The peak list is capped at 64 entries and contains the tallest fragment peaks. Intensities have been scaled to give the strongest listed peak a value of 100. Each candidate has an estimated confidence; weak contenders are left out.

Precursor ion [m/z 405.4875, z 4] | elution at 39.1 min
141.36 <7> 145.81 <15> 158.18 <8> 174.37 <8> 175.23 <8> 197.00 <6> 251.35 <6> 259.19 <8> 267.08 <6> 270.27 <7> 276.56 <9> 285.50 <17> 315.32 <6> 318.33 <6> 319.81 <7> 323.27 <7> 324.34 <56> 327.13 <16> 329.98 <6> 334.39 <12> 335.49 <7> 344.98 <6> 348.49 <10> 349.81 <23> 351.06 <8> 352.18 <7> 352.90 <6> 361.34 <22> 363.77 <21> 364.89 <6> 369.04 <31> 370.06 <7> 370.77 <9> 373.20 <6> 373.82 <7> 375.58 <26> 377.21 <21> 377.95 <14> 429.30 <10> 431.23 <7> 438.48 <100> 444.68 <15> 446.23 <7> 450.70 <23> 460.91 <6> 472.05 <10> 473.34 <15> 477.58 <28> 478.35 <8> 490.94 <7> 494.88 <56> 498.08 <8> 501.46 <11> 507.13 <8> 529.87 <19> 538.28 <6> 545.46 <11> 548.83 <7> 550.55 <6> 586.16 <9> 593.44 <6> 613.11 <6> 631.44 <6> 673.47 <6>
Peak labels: y5++ = 324.34 | y7++ = 438.48 | y8++ = 494.88 | y9++ = 545.46 | b2+ = 270.27 | b5+ = 631.44 | b7++ or y7-H2O++ = 429.30
Hits:
#1 [Carbamidomethyl]-LVPYTLLDDRTKK 60%
Observed mass: 1617.921 Da

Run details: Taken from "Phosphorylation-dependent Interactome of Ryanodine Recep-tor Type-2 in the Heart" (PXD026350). The sample was sourced from Mus musculus. Sample conditions: material: heart ventricle lysate. Proteins were digested with trypsin. Acquired on LTQ Orbitrap Discovery with CID. Low-resolution MS/MS; allow 0.5 m/z on fragment masses.